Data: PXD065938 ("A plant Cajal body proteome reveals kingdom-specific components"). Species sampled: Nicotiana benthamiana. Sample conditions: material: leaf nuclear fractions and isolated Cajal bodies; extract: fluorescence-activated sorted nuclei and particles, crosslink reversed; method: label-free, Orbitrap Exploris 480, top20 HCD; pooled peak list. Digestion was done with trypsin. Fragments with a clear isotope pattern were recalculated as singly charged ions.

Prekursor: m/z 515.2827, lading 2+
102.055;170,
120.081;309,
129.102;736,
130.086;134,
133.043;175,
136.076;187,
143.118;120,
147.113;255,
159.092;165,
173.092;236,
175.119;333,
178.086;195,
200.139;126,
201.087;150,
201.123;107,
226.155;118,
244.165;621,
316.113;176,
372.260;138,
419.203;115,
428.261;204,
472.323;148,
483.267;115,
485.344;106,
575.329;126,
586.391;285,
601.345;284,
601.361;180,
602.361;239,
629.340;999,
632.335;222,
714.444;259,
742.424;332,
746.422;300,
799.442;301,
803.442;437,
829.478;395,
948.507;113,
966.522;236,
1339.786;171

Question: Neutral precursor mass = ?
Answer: 1028.551 Da, which is the difference m/z − 1.00728 multiplied by 2.

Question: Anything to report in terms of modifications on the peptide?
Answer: No.

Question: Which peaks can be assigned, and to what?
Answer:
y1: 175.119
y4: 472.323
y5: 601.361
y6: 714.444
y7: 829.478
b2: 201.087
b3: 316.113
a2: 173.092
immonium E: 102.055

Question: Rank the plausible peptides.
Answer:
1) AEDLELIAR: 0.99

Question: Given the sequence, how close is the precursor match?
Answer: +0.6 ppm, based on a calculated m/z of 515.2824.

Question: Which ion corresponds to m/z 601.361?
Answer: m/z 601.361 is identified as y5, representing the last 5 residues (ELIAR), charge 1+.

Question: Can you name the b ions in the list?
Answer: b2 and b3.